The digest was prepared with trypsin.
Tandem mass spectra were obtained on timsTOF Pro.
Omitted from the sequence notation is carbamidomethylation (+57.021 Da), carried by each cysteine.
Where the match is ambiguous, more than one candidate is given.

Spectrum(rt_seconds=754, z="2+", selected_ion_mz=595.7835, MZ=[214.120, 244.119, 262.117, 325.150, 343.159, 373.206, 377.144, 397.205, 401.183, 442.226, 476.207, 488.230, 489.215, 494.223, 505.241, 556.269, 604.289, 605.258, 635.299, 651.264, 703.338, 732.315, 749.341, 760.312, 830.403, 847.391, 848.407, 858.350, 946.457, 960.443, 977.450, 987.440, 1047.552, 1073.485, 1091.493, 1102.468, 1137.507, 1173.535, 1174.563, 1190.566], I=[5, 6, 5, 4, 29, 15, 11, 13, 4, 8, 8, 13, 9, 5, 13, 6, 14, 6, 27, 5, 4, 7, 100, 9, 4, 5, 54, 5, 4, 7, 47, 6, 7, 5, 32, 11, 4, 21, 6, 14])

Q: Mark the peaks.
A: 373.206 [y3]; 488.230 [y4]; 635.299 [y5]; 749.341 [y6]; 848.407 [y7]; 977.450 [y8]; 1091.493 [y9]; 214.120 [b2]; 343.159 [b3]; 442.226 [b4]; 556.269 [b5]; 703.338 [b6]; 946.457 [b8]; 732.315 [y6-NH3]; 830.403 [y7-H2O]; 1073.485 [y9-H2O]; 325.150 [b3-H2O]; 1190.566 [parent]; 262.117 [internal NF]; 377.144 [internal NFD]; 476.207 [internal VNFD]; 505.241 [internal NFDK]

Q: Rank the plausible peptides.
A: VNEVNFDKPE
How sure: firm
Other contenders: none found

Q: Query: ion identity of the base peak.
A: m/z 749.341 represents y6, namely the last 6 residues (NFDKPE), charge 1+.

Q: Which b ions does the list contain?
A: b2, b3, b4, b5, b6 and b8.